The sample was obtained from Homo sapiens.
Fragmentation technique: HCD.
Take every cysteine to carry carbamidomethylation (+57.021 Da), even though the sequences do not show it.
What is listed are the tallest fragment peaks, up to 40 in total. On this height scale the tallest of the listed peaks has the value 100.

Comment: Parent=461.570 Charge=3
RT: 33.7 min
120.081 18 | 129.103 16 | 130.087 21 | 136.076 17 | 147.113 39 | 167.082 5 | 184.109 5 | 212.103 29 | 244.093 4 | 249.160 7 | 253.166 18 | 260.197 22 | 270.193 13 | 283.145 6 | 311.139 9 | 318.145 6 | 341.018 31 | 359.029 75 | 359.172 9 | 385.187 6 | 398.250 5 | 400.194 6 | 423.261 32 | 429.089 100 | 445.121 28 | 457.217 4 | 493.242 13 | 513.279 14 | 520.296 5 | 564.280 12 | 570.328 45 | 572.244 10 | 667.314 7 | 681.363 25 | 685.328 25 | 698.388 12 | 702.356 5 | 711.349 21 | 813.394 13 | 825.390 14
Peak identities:
147.113,y1
260.197,y2
423.261,y3
570.328,y4
698.388,y5
270.193,b2
398.250,b3
513.279,b4
685.328,b6
813.394,b7
129.103,y1-H2O
130.087,y1-NH3
681.363,y5-NH3
253.166,b2-NH3
667.314,b6-H2O
244.093,internal QD
283.145,internal FY-CO
311.139,internal FY
400.194,internal RQD
457.217,internal RQDG
120.081,imm. F
136.076,imm. Y
Best match: IRQDGDQFYIK (90%)
PTMs: none | Matched intensity: 49% | Cleavages seen: 8 of 10 | Protein: Cellular retinoic acid-binding protein 1 (CRABP1, P29762) | Position in protein: 44-54 | Species: Homo sapiens | Measured neutral mass: 1381.688 Da